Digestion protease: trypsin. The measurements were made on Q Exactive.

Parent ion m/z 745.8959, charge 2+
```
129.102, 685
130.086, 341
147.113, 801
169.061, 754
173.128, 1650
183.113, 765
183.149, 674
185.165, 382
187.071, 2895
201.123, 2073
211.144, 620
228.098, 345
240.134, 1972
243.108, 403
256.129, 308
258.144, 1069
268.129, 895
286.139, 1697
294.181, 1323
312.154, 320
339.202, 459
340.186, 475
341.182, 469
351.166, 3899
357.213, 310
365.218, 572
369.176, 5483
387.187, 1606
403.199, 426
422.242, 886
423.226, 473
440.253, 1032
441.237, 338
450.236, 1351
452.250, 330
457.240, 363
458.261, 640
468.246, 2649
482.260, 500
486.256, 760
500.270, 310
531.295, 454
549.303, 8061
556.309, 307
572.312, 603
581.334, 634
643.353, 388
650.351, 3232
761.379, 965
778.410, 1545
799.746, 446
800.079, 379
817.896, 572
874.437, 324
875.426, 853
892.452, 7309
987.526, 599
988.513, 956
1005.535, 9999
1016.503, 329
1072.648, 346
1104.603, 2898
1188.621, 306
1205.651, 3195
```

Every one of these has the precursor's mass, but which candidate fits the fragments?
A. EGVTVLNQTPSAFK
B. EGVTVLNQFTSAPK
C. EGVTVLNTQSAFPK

A
b and y ions matched to peaks: 15 for A, 12 for B and 11 for C.

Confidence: 99%
Fragment annotation: y9+ (1005.535) | y5+ (549.303) | y8+ (892.452) | b4-H2O+ (369.176) | y6+ (650.351) | y11+ (1205.651) | y10+ (1104.603) | b2+ (187.071) | b5-H2O+ (468.246) | VT internal (201.123) | b3+ (286.139) | VT-CO internal (173.128) | b4+ (387.187) | y7+ (778.410) | y2+ (294.181) | a3+ (258.144) | y7-NH3+ (761.379) | y9-NH3+ (988.513) | b3-H2O+ (268.129) | y8-NH3+ (875.426) | y1+ (147.113) | VT-H2O internal (183.113) | b5+ (486.256) | b2-H2O+ (169.061) | y1-H2O+ (129.102) | a5+ (458.261) | b6-H2O+ (581.334) | y9-H2O+ (987.526) | y3+ (365.218) | y5-H2O+ (531.295) | PSAF internal (403.199) | NQ internal (243.108) | LNQT internal (457.240) | y1-NH3+ (130.086) | y4+ (452.250) | y8-H2O+ (874.437) | GVTV internal (357.213) | PSA internal (256.129) | y11-NH3+ (1188.621)